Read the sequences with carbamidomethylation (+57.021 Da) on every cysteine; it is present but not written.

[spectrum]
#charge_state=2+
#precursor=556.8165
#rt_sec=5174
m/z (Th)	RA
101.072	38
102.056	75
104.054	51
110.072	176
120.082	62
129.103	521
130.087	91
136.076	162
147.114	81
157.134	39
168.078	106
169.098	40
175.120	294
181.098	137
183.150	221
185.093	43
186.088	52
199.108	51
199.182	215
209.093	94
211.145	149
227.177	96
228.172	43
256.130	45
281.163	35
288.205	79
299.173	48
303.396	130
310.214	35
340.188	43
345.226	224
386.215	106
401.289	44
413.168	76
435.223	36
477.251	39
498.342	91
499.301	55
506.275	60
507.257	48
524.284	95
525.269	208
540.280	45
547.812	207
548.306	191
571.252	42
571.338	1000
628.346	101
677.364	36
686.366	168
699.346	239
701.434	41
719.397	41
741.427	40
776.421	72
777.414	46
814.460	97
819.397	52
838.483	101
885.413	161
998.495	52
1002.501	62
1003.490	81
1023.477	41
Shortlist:
1. QGLKDPWLR, 99%
Modified residues: none
Formula: C51H81N15O13
Calculated mass: 1111.6138 Da
Error: +4.1 ppm
Backbone bonds with an ion: 6 of 8
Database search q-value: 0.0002
Protein match: NADH dehydrogenase [ubiquinone] 1 beta subcomplex subunit 3 (ND-B12, Q9W2E8)
Position in protein: 35-43
Protein's organism: Drosophila melanogaster
Fragment ions:
571.338 → y4
175.120 → y1
525.269 → b5-NH3
547.812 → p-H2O^2
548.306 → p-NH3^2
686.366 → y5
168.078 → b2-H2O
814.460 → y6
524.284 → b5-H2O
288.205 → y2
186.088 → b2
299.173 → b3
101.072 → a1
281.163 → b3-H2O

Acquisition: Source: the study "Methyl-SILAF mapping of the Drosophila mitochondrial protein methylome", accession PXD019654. Source organism: Drosophila melanogaster. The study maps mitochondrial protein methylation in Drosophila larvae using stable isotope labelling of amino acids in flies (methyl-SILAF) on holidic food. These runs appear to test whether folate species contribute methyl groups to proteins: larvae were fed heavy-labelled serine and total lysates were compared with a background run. Protein cleavage by trypsin. Tandem mass spectra were obtained by HCD.